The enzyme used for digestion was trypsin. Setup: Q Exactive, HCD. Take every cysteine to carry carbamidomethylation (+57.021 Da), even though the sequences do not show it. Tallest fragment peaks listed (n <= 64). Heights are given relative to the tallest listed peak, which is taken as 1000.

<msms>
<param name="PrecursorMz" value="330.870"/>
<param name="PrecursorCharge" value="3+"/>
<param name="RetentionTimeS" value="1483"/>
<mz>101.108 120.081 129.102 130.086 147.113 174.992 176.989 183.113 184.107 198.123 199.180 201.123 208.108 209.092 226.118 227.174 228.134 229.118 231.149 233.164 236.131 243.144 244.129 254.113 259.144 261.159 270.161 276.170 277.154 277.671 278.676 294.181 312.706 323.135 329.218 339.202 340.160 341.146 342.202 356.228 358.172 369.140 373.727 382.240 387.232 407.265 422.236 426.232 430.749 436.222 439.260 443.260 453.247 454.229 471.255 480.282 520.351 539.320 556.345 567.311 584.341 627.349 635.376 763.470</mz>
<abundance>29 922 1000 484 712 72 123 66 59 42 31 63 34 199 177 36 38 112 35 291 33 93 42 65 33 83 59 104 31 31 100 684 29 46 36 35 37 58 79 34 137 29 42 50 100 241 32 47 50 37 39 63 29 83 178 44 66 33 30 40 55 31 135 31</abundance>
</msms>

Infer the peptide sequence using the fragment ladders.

Neutral precursor mass: 989.588 Da, from m/z 330.870 at charge 3+.

Reading the y ions from the C-terminus, with water plus a proton (19.018) as the start:
y1 147.113: +128.095 = K
y2 294.181: +147.068 = F
y3 407.265: +113.084 = L/I
y4 520.351: +113.086 = L/I
y5 635.376: +115.025 = D
y6 763.470: +128.094 = K
Beyond the last y ion, up to the whole peptide (MH+): 227.13 = a gap that could be A + R, or L/I + N, or Q + V

With a proton (1.007) as the starting point, the b ladder from the N-terminus reads:
b2 228.134: +227.127 = a gap that could be A + R, or L/I + N, or Q + V
b3 356.228: +128.094 = K
b4 471.255: +115.027 = D
b5 584.341: +113.086 = L/I
Gap from the last b ion to MH+ - H2O: 388.24 = a gap, left open

The steps fix [227.127 Da]KDLLFK, where a mass stands for residues that they leave open. Any L could be I.

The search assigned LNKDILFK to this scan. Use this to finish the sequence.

The gap of 227.127 is LN, calculated 227.127.
Its calculated mass is 989.591 Da, and the precursor gives 989.588.

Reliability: 0.99
Explained peaks:
101.108  imm. K
120.081  imm. F
129.102  y1-H2O
130.086  y1-NH3
147.113  y1
199.180  IL-CO internal
201.123  DI-CO internal
227.174  IL internal
228.134  b2
229.118  DI internal
233.164  LF-CO internal
236.131  b4++
243.144  NK internal
244.129  KD internal
261.159  LF internal
276.170  y2-H2O
277.154  y2-NH3
294.181  y2
339.202  b3-NH3
342.202  DIL internal
356.228  b3
358.172  NKD internal
373.727  y6-NH3++
382.240  y6++
407.265  y3
430.749  y7-NH3++
439.260  y7++
443.260  a4
453.247  b4-H2O
454.229  b4-NH3
471.255  b4
520.351  y4
556.345  a5
567.311  b5-NH3
584.341  b5
635.376  y5
763.470  y6